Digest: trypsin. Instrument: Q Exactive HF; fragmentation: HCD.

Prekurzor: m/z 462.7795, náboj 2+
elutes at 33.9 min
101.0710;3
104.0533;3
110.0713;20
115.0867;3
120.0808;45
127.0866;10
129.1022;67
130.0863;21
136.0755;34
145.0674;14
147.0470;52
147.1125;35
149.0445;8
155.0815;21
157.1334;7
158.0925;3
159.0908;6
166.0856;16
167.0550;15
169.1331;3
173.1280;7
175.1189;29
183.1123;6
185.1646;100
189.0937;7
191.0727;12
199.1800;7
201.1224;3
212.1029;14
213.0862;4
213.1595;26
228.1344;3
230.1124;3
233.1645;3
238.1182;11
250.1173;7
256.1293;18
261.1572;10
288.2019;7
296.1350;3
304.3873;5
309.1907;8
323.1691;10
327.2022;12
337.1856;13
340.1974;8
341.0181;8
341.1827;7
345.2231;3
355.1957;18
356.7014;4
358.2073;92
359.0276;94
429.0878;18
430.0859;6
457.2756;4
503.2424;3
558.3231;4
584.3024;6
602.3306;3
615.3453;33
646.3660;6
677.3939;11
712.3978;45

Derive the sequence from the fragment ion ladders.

Charge 2+ and m/z 462.7795 put the neutral mass of the precursor at 923.544 Da.

y ions read from the C-terminal end; the starting point is water plus a proton (19.018):
y1 147.1125: +128.0947 = K
y2 261.1572: +114.0447 = N
y3 358.2073: +97.0501 = P
y4 457.2756: +99.0683 = V
y5 558.3231: +101.0475 = T
y6 615.3453: +57.0222 = G
y7 712.3978: +97.0525 = P
Last y ion to whole peptide (MH+): 212.15 = a gap, perhaps L/I + V

Partial sequence: <gap 212.15>PGTVPNK.

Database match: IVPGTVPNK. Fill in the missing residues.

- IV: calculated 212.152, observed 212.15
The peptide's calculated mass is 923.544 Da.

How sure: 99%
Peak identities: 129.10 [y1-H2O], 130.09 [y1-NH3], 147.11 [y1], 185.16 [a2], 213.16 [b2], 238.12 [int PGT-H2O], 256.13 [int PGT], 261.16 [y2], 340.20 [y3-H2O], 341.18 [y3-NH3], 355.20 [int VPGT], 356.70 [y7^2], 358.21 [y3], 457.28 [y4], 558.32 [y5], 615.35 [y6], 712.40 [y7]